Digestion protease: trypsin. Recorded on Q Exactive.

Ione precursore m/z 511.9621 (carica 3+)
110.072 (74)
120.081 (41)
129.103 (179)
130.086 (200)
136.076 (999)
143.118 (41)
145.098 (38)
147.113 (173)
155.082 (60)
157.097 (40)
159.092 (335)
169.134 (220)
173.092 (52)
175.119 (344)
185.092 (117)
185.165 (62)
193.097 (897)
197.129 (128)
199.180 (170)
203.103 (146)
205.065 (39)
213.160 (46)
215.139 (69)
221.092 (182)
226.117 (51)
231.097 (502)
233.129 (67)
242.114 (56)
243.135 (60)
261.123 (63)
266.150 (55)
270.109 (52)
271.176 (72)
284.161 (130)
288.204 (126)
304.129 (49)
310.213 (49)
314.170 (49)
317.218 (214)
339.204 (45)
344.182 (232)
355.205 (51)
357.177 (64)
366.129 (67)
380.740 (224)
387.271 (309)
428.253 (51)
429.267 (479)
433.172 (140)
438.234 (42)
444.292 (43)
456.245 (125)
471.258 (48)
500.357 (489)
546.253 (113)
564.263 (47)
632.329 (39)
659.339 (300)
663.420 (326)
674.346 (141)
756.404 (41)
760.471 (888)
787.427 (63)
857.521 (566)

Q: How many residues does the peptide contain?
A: A total of 13 residues.

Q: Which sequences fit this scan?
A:
1) GYTELLPPYLVLR - high

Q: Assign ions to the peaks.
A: {"136.076": "imm(Y)", "175.119": "y(1)", "185.165": "internal-LV-CO", "193.097": "a(2)", "203.103": "internal-TE-CO", "213.160": "internal-LV", "215.139": "internal-EL-CO", "221.092": "b(2)", "231.097": "internal-TE", "233.129": "internal-PY-CO", "243.135": "internal-EL", "261.123": "internal-PY", "271.176": "y(2)-NH3", "288.204": "y(2)", "304.129": "b(3)-H2O", "344.182": "internal-TEL", "380.740": "y(6)²⁺", "387.271": "y(3)", "429.267": "y(7)²⁺", "433.172": "b(4)-H2O", "471.258": "internal-LPPY", "500.357": "y(4)", "546.253": "b(5)-H2O", "564.263": "b(5)", "659.339": "b(6)-H2O", "663.420": "y(5)", "760.471": "y(6)", "857.521": "y(7)"}